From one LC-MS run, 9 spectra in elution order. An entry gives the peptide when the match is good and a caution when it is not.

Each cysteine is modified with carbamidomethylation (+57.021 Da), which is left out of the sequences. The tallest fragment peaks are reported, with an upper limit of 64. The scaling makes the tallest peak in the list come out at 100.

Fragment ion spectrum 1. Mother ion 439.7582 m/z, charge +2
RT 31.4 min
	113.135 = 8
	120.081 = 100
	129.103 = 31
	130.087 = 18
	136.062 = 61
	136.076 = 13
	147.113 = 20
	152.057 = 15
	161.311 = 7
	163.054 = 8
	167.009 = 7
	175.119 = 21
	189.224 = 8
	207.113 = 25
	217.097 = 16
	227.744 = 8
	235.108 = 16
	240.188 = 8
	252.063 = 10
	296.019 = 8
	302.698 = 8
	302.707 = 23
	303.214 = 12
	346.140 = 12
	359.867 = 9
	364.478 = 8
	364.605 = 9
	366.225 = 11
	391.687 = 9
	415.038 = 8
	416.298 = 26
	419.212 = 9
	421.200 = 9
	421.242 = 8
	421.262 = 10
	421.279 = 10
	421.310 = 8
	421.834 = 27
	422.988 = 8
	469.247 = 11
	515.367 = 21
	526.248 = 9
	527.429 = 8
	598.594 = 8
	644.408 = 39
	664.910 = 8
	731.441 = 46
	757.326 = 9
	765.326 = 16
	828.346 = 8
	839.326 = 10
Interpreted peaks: y1 at 175.12; y2 at 303.21; y3 at 416.30; y4 at 515.37; y5 at 644.41; y6 at 731.44; y6++ at 366.23; b2 at 235.11; b2-H2O at 217.10; b3-H2O at 346.14; a2 at 207.11; imm F at 120.08
Sequence: FSEVLKR - 95%
Modified residues: none
From protein: Creatine kinase B-type (CKB, P12277)
Protein positions: 308-314

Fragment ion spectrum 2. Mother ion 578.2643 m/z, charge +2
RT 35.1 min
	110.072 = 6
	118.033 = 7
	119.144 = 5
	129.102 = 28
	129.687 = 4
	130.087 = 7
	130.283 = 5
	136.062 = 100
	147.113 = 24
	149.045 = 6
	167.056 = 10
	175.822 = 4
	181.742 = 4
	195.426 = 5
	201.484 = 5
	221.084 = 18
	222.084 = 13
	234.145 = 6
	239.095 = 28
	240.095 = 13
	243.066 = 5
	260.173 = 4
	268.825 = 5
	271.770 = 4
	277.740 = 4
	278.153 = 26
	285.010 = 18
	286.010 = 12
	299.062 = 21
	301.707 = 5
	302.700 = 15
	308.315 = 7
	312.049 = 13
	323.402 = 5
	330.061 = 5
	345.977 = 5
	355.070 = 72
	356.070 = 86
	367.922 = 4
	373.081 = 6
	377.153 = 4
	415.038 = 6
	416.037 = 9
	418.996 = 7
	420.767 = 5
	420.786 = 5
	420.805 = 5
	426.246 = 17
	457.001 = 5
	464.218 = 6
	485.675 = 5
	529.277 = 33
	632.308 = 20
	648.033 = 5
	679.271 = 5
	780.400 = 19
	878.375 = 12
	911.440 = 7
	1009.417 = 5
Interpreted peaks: none made
Sequence: no reliable match

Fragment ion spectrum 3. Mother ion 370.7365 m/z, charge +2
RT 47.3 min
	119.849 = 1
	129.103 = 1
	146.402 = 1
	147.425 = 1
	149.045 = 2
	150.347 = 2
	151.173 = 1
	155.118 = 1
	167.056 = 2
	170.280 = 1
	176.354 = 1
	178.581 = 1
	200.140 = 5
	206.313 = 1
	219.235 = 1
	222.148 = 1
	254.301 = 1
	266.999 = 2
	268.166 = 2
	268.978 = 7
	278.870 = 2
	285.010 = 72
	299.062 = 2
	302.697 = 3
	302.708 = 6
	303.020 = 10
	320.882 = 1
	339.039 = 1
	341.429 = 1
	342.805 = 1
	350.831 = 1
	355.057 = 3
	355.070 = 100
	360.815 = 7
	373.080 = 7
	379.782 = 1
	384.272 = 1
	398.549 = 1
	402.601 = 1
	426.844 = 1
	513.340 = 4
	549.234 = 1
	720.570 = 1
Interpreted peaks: none made
Sequence: no confident match

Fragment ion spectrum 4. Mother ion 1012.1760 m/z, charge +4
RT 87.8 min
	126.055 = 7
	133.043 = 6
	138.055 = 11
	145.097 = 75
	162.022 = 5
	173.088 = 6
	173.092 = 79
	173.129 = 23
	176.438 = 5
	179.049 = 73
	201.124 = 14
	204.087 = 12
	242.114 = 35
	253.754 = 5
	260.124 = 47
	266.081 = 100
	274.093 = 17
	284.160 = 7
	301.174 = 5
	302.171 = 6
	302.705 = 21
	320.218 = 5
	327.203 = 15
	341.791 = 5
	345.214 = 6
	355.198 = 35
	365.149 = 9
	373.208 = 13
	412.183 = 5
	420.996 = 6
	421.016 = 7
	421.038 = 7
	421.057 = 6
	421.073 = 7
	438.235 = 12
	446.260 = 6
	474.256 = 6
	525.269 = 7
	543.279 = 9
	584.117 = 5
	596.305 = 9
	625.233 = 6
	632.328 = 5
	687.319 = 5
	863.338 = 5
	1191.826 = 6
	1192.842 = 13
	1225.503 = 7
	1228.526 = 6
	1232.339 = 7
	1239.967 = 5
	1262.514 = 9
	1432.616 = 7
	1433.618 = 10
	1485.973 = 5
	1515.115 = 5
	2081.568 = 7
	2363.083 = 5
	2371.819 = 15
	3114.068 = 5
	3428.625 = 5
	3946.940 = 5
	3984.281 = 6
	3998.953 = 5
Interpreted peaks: none made
Sequence: no peptide assigned

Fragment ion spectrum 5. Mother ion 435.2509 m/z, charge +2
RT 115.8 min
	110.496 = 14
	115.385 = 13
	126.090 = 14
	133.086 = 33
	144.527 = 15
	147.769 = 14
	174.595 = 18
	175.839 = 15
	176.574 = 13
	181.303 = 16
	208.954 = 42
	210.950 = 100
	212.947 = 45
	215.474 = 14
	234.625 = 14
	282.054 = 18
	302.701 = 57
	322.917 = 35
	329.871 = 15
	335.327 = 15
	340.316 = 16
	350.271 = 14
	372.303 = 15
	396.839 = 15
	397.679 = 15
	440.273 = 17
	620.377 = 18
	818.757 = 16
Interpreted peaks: none made
Sequence: none found

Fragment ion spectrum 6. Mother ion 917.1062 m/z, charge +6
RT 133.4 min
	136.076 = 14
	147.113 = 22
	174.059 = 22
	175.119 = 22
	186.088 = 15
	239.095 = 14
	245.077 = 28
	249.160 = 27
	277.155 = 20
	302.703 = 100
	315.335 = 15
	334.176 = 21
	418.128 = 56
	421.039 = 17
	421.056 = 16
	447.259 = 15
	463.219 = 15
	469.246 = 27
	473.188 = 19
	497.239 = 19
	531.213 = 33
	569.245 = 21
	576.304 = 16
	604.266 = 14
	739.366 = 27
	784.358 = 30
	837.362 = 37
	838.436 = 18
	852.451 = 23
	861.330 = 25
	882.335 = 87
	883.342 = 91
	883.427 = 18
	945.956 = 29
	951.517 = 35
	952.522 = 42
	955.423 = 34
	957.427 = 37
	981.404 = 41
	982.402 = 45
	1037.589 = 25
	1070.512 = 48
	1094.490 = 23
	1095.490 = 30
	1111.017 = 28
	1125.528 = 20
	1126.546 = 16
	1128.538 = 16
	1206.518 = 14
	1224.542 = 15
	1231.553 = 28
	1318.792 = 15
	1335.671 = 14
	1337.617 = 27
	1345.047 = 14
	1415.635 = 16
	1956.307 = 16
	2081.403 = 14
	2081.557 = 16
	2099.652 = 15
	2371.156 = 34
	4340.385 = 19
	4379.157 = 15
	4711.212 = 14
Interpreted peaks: none made
Sequence: unassigned

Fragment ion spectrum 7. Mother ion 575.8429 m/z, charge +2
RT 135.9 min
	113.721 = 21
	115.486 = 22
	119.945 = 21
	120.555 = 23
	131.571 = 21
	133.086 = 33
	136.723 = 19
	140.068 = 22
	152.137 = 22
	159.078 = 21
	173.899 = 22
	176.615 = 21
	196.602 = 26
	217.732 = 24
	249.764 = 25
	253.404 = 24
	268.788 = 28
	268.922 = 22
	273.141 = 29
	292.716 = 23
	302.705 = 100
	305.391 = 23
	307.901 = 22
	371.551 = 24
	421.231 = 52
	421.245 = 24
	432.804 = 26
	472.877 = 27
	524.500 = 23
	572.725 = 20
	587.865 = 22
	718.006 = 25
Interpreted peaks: none made
Sequence: unknown

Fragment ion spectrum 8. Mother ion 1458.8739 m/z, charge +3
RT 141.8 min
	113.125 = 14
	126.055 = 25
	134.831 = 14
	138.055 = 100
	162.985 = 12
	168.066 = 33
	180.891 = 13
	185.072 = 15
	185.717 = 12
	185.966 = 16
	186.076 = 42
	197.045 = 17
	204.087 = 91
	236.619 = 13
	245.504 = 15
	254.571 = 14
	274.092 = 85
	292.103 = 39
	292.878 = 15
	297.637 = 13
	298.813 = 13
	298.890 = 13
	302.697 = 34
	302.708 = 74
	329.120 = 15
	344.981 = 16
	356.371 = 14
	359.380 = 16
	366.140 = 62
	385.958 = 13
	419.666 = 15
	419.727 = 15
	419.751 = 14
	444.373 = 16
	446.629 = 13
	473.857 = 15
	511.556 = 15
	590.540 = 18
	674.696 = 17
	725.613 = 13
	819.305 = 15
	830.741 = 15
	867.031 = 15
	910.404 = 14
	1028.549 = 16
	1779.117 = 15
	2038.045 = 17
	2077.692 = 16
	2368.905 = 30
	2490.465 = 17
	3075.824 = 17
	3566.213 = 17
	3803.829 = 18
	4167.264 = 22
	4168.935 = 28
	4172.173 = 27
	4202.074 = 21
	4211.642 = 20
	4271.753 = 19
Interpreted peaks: none made
Sequence: unassigned

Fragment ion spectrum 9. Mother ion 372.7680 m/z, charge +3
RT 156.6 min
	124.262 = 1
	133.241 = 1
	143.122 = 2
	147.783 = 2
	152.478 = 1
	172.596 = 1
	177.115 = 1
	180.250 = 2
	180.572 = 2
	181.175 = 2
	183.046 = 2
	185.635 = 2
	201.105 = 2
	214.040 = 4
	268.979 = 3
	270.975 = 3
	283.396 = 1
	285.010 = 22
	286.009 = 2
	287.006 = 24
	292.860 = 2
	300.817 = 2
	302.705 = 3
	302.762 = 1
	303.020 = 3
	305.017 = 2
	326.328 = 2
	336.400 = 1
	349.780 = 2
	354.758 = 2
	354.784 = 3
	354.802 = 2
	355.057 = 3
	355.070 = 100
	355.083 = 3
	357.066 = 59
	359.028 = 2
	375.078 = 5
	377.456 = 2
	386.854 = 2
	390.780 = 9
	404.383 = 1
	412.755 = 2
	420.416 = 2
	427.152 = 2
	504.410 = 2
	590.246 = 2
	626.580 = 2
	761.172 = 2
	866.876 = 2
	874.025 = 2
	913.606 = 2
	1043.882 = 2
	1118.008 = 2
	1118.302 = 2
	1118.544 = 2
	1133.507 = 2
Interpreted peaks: none made
Sequence: unassigned

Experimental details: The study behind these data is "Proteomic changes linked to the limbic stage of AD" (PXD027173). The sample was prepared from Homo sapiens. Recorded for this sample: material: brain tissue, CA1 field of hippocampus; clinical group: Alzheimer's disease (Braak stage III-IV); extract: Fe(III)-IMAC phosphopeptide enrichment. Digestion: trypsin. Measured on Q Exactive HF (HCD).